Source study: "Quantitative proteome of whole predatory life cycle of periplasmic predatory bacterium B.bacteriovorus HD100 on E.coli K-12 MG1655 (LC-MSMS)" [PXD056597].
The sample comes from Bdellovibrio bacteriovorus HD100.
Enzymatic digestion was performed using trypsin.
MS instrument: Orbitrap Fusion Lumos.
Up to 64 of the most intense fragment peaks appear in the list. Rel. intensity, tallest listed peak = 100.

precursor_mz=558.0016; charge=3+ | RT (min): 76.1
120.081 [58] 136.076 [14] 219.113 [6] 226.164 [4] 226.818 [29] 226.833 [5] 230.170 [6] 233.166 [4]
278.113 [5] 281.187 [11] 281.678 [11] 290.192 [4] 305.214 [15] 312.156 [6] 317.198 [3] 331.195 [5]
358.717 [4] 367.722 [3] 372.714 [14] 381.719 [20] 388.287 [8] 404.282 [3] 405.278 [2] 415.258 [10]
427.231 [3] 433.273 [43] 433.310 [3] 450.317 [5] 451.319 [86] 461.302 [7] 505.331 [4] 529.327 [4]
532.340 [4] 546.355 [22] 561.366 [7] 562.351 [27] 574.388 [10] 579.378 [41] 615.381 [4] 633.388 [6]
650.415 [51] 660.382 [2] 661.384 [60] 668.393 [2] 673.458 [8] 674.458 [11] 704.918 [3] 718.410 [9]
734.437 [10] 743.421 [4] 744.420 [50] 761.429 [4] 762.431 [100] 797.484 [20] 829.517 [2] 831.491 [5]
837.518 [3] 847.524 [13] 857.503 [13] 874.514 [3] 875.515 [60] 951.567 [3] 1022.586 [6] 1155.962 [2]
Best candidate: [TMTpro]-QLDTLFAQK[TMTpro] - 99%
Modifications: a TMTpro tag on the N-terminus and a TMTpro tag on K9
Theoretical neutral mass: 1670.9853 Da
Share of listed intensity explained: 75%
Backbone bonds with an ion: 8 of 8
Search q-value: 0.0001
Protein's organism: Bdellovibrio bacteriovorus
Stretches of unproven order: none
What each peak is: y1+ 451.319, y1++ 226.164, y2+ 579.378, y2++ 290.192, y3+ 650.415, y4+ 797.484, b1+ 433.273, b2+ 546.355, b3+ 661.384, b4+ 762.431, b5+ 875.515, b6+ 1022.586, y1-H2O+ 433.310, y2-H2O+ 561.366, y2-NH3+ 562.351, y2-NH3++ 281.678, y3-NH3++ 317.198, b2-NH3+ 529.327, b4-H2O+ 744.420, b5-H2O+ 857.503, a1+ 405.278, a3+ 633.388, a4+ 734.437, a5+ 847.524, internal FA 219.113, F immonium 120.081, tag ion 305.214